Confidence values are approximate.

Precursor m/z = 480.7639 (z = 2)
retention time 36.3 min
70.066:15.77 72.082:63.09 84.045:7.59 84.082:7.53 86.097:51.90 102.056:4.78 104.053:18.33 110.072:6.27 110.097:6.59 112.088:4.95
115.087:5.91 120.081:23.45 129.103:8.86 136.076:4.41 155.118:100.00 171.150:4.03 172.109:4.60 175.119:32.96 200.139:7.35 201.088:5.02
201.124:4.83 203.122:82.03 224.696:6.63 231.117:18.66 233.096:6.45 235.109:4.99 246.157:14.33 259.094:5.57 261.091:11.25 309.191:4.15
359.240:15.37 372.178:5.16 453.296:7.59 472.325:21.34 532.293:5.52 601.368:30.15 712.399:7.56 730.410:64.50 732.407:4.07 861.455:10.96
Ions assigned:
mz,ion
175.12,y1
246.16,y2
359.24,y3
472.33,y4
601.37,y5
730.41,y6
861.46,y7
231.12,b2
712.40,y6-H2O
203.12,a2
233.10,internal-ME-CO
259.09,internal-EE
261.09,internal-ME
372.18,internal-EEL
72.08,imm V
84.05,imm E-H2O
86.10,imm L/I
102.06,imm E
104.05,imm M
112.09,imm R-NH3
Possible peptides:
- VMEELIAR [0.99]
Modified residues: none
Chemical formula: C41H73N11O13S
Calculated monoisotopic mass: 959.5110 Da
Backbone bonds with an ion: 7 of 7
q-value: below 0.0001
From protein: Kynureninase (kynU, A0ABY6I9D9)
Protein positions: 351-358
Neutral mass: 959.513 Da
Stretches of unproven order: none

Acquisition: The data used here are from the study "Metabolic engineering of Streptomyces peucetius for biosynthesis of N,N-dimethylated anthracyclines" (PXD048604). The analysed material came from Streptomyces peucetius subsp. caesius. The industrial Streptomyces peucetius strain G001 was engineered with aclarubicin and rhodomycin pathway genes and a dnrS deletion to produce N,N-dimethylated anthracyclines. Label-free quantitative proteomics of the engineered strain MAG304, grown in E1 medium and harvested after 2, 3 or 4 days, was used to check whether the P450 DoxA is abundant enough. The digest was prepared with trypsin. Instrument = Q Exactive HF; fragmentation = HCD.